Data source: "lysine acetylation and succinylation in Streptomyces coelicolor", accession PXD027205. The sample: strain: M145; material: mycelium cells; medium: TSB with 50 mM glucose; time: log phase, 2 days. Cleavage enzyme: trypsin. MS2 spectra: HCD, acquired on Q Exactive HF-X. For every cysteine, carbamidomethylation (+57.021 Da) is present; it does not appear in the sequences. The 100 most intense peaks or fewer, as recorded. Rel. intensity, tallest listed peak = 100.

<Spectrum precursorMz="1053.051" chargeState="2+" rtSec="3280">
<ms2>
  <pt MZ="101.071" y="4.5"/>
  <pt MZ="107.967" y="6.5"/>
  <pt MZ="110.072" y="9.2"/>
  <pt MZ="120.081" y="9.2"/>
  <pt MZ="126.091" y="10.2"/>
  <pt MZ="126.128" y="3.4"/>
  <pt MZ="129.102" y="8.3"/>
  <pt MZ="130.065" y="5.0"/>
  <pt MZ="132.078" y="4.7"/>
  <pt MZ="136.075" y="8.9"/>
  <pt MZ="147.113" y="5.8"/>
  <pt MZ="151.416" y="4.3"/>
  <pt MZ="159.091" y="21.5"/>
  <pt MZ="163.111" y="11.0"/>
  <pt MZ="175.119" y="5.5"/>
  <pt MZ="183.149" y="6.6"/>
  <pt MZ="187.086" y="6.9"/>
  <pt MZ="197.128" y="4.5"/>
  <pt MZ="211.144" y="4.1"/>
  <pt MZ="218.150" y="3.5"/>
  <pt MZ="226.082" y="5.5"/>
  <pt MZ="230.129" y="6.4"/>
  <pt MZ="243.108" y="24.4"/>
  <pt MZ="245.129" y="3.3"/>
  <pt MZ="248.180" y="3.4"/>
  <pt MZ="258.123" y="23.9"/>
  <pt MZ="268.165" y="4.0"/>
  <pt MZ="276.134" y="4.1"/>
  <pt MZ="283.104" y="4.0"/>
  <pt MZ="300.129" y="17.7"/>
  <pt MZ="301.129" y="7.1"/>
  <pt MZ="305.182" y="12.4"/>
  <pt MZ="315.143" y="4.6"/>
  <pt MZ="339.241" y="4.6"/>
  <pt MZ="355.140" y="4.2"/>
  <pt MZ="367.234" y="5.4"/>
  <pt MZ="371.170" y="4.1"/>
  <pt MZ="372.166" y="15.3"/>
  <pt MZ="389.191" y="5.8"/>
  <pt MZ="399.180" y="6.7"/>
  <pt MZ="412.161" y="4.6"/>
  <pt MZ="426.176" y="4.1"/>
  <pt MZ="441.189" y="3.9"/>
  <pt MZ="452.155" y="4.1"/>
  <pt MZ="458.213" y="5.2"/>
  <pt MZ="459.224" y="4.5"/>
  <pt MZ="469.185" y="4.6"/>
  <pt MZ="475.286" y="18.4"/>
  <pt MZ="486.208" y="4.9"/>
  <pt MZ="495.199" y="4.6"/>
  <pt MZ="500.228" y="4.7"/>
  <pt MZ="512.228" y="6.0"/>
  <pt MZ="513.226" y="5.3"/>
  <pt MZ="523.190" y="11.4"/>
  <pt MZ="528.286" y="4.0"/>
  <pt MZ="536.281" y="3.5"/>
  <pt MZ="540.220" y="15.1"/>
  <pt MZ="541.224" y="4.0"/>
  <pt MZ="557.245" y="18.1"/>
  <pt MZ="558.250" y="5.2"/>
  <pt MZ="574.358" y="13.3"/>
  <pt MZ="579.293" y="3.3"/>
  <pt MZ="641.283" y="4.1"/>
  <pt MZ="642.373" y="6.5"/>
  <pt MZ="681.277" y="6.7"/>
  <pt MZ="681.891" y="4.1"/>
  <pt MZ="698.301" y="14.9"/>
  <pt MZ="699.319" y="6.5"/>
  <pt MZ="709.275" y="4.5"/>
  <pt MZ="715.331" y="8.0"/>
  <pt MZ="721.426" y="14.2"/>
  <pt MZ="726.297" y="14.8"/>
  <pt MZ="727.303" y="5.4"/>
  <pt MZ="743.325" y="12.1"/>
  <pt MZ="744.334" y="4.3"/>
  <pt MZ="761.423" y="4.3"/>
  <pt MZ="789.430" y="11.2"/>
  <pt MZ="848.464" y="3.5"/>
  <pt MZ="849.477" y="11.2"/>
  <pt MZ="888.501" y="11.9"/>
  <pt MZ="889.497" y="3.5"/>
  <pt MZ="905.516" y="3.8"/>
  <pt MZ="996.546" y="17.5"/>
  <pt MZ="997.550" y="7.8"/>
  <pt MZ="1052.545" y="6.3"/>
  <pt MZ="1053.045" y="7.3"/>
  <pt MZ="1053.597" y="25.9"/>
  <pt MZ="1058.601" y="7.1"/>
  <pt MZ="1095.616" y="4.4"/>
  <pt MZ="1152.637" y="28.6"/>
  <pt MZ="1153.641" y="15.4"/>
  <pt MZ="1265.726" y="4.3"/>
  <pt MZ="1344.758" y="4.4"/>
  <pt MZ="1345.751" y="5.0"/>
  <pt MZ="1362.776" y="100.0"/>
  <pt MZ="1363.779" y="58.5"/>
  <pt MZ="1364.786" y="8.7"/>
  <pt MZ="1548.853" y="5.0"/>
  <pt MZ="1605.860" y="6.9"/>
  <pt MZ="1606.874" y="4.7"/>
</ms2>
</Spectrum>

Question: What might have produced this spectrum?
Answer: AWNQGWPIGVFQFVK(+42.01)SAK 99%

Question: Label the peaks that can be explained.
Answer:
y1: 147.113
y2: 218.150
y3: 305.182
y4: 475.286
y5: 574.358
y6: 721.426
y7: 849.477
y8: 996.546
y9: 1095.616
y10: 1152.637
y11: 1265.726
y12: 1362.776
y12++: 681.891
y13: 1548.853
b2: 258.123
b3: 372.166
b4: 500.228
b5: 557.245
b6: 743.325
y1-H2O: 129.102
y12-H2O: 1344.758
y12-NH3: 1345.751
b3-NH3: 355.140
b5-NH3: 540.220
b6-NH3: 726.297
a2: 230.129
a6: 715.331
prec++: 1053.045
int(PI-CO): 183.149
int(PI): 211.144
int(NQ): 243.108
int(PIG): 268.165
int(FQ): 276.134
int(NQG): 300.129
int(WN): 301.129
int(PIGV): 367.234
int(WNQG): 486.208
imm Q: 101.071
imm F: 120.081
imm K(ac)-NH3: 126.091
imm W: 159.091
b5-NH3 iso1: 541.224
b5 iso1: 558.250
b6-NH3 iso1: 727.303
b6 iso1: 744.334
y8 iso1: 997.550
y10 iso1: 1153.641
y12 iso1: 1363.779
y12 iso2: 1364.786

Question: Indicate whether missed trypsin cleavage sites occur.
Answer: There are none.

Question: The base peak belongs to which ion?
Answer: m/z: 1362.776 | Ion: y12 | Description: the last 12 residues (PIGVFQFVKSAK), charge 1+

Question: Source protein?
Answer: Cob(I)alamin adenosyltransferase (cobO, Q9RJ17), residues 46 to 63.

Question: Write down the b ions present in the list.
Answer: b2, b3, b4, b5 and b6.